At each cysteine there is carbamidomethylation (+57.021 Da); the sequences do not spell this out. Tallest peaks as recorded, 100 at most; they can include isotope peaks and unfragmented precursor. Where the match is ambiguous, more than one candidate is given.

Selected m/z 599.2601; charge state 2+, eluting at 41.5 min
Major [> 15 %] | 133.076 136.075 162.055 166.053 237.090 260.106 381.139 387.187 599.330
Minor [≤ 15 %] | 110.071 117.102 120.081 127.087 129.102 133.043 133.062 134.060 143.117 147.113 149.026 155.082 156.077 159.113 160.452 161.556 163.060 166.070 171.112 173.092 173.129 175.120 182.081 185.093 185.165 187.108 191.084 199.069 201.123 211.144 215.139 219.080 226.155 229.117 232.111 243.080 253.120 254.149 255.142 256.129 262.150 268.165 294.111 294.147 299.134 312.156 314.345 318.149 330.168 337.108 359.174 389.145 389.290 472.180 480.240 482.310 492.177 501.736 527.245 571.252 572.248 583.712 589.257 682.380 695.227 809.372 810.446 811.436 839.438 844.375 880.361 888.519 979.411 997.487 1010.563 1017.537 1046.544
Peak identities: 166.053 = y1 | 237.090 = y2 | 294.111 = y3 | 381.139 = y4 | 260.106 = b2 | 359.174 = b3 | 589.257 = b5 | 173.092 = y2-CH4SO | 219.080 = y2-H2O | 492.177 = y5-H2O | 571.252 = b5-H2O | 232.111 = a2 | 312.156 = internal-VET-H2O | 330.168 = internal-VET | 389.145 = internal-CVE | 133.043 = C(cam) immonium
Top candidate: VCVETVESGAM[+15.9949] (prob. 99%)
Molecular formula: C47H80N12O20S2
Calculated monoisotopic mass: 1196.5053 Da
Precursor mass error: +0.3 ppm
Intensity explained: 35%
Bonds covered: 7 of 10
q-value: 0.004
From protein: Isocitrate dehydrogenase [NADP], mitochondrial (IDH2, P48735)
Taxon: Homo sapiens
Neutral mass: 1196.506 Da

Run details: Sample: Homo sapiens. Kidney biopsies from children and adults with idiopathic nephrotic syndrome, classified as minimal change disease or focal segmental glomerulosclerosis across three age groups, were laser-microdissected into glomeruli and tubulointerstitium and analysed by label-free proteomics. The aim was to find proteomic patterns related to histological pattern and age. Sample conditions: material: laser-microdissected kidney biopsy tissue (FFPE); clinical group: idiopathic nephrotic syndrome. The proteins had been digested by trypsin. The fragmentation method was HCD, and the measurements were made on Orbitrap Exploris 480.